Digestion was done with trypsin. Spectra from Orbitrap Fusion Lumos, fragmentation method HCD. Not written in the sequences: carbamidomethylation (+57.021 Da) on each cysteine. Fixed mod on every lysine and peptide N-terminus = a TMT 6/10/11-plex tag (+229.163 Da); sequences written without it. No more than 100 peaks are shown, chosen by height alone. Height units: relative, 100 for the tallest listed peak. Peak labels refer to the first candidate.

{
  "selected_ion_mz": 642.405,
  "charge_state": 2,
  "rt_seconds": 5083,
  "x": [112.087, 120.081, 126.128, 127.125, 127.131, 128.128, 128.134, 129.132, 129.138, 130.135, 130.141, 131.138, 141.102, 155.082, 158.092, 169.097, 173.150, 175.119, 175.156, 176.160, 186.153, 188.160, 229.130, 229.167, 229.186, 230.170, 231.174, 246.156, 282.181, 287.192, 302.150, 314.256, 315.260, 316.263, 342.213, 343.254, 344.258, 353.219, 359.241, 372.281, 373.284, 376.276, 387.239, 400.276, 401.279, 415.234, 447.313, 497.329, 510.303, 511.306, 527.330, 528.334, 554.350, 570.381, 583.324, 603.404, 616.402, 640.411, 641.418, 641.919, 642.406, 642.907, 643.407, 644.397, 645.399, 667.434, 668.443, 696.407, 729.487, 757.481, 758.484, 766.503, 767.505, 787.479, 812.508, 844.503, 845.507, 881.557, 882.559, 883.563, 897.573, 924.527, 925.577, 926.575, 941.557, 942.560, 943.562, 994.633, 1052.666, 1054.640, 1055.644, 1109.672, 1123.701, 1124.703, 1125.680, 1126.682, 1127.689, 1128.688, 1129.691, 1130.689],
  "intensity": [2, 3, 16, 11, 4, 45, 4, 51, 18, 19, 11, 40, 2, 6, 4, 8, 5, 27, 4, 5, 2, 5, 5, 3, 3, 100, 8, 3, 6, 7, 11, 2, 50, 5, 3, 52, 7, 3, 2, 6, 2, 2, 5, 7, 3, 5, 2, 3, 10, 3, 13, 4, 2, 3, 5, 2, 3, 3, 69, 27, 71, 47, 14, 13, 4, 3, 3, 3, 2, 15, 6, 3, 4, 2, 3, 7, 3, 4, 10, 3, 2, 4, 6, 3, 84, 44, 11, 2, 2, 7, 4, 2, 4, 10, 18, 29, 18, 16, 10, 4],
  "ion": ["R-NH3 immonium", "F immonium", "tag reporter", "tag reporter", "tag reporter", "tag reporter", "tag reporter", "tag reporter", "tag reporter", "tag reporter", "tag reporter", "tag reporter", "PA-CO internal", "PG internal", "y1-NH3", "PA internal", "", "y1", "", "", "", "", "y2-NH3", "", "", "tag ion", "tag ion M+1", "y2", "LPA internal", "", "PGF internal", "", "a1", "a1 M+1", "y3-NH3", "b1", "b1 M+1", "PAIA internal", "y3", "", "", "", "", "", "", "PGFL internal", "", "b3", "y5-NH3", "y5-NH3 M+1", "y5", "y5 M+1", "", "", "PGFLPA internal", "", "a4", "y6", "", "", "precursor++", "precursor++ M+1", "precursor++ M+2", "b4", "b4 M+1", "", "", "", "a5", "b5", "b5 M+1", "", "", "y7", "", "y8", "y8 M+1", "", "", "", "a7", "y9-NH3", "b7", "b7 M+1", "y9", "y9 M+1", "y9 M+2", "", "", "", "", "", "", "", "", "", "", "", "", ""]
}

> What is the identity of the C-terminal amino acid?
The residue is arginine (R).

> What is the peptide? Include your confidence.
1) LPGFLPAIAR [99%]

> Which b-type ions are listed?
b1, b3, b4, b5 and b7.

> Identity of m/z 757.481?
Ion b5 is the peak at m/z 757.481: the first 5 residues (LPGFL), charge 1+.

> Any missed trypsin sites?
There are none.

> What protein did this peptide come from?
Dethiobiotin synthase (Synpcc7942_2112, Q31LC7), residues 170 to 179.